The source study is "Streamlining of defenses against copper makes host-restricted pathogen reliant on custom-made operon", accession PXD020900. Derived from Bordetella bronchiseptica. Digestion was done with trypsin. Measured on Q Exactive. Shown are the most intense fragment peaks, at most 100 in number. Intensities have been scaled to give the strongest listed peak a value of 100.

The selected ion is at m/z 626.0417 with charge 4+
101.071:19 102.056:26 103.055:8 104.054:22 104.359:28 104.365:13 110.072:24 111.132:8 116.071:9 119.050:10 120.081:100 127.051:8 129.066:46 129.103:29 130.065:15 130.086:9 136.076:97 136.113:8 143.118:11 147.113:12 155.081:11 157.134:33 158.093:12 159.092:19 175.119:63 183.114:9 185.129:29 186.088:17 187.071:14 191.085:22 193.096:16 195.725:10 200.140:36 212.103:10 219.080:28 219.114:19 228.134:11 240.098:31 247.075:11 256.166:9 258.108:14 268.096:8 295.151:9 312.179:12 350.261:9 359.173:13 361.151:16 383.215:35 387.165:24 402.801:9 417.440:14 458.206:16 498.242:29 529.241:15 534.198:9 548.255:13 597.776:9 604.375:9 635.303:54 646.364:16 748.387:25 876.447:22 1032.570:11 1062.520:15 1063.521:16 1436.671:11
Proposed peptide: EQFAALANGYDMQWQIHDAHR
Conf.: almost certain
Competing matches: none
Monoisotopic mass: 2500.1342 Da; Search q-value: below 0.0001; Protein: Formyltetrahydrofolate deformylase (purU_2, A0ABR4RAR7); Order taken from the database: E1-Q2, F3-Y10, D11-Q13
Interpreted peaks:
175.119  y(1)+
312.179  y(2)+
383.215  y(3)+
498.242  y(4)+
635.303  y(5)+
748.387  y(6)+
876.447  y(7)+
1062.520  y(8)+
1436.671  y(11)+
258.108  b(2)+
158.093  y(1)-NH3+
295.151  y(2)-NH3+
240.098  b(2)-H2O+
387.165  b(3)-H2O+
458.206  b(4)-H2O+
529.241  b(5)-H2O+
102.056  a(1)+
157.134  int AL-CO
185.129  int AL
186.088  int AN
187.071  int DA
219.080  int DM-CO
219.114  int FA
247.075  int DM
256.166  int AAL
101.071  imm Q
104.054  imm M
110.072  imm H
120.081  imm F
136.076  imm Y
159.092  imm W
1063.521  y(8)+ isotope